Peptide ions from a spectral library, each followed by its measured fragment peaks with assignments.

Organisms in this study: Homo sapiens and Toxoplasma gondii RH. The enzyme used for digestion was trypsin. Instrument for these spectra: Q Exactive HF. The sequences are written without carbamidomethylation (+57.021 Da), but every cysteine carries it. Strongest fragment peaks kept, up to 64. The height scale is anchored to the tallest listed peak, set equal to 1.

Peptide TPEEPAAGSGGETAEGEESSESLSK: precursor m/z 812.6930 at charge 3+
1) 272.17[0.27]
2) 434.26[0.10] [y4+]
3) 440.19[0.07]
4) 457.19[0.16] [b4+]
5) 625.28[0.08] [b6+]
6) 627.28[0.08]
7) 664.28[0.12]
8) 696.32[0.19] [b7+]
9) 709.34[0.13]
10) 713.32[0.28]
11) 728.32[0.13]
12) 737.37[0.27] [y7+]
13) 747.39[0.09]
14) 753.34[0.09] [b8+]
15) 764.36[0.08]
16) 770.41[0.13]
17) 780.38[0.60]
18) 787.39[0.09]
19) 789.91[0.08]
20) 792.33[0.14]
21) 804.35[0.14]
22) 814.39[0.21]
23) 828.40[0.10]
24) 840.39[0.10] [b9+]
25) 848.39[0.21] [y8-H2O+]
26) 860.36[0.09]
27) 866.42[0.22] [y8+]
28) 880.36[0.28]
29) 897.39[0.22] [b10+]
30) 900.42[0.22]
31) 902.40[0.08]
32) 908.39[0.11]
33) 912.93[0.14]
34) 919.42[0.17]
35) 921.45[0.48]
36) 926.43[0.07] [a11+]
37) 944.42[0.10]
38) 951.40[0.35]
39) 954.42[0.24] [b11+]
40) 985.95[0.31]
41) 990.43[0.09] [y21++]
42) 995.44[0.10] [y9+]
43) 1000.48[0.12]
44) 1012.97[0.08]
45) 1017.45[0.13]
46) 1021.47[0.46]
47) 1028.44[0.09]
48) 1034.46[0.27] [y10-H2O+]
49) 1052.48[1.00] [y10+]
50) 1056.48[0.10]
51) 1065.48[0.14]
52) 1068.49[0.12]
53) 1070.47[0.26]
54) 1074.48[0.28]
55) 1076.99[0.27]
56) 1083.46[0.34] [b12+]
57) 1086.01[0.30]
58) 1092.45[0.11]
59) 1148.50[0.23]
60) 1163.48[0.17] [y11-H2O+]
61) 1166.50[0.22] [b13-H2O+]
62) 1175.51[0.14]
63) 1181.51[0.48] [y11+]
64) 1252.56[0.26] [y12+]
Match probability: 99%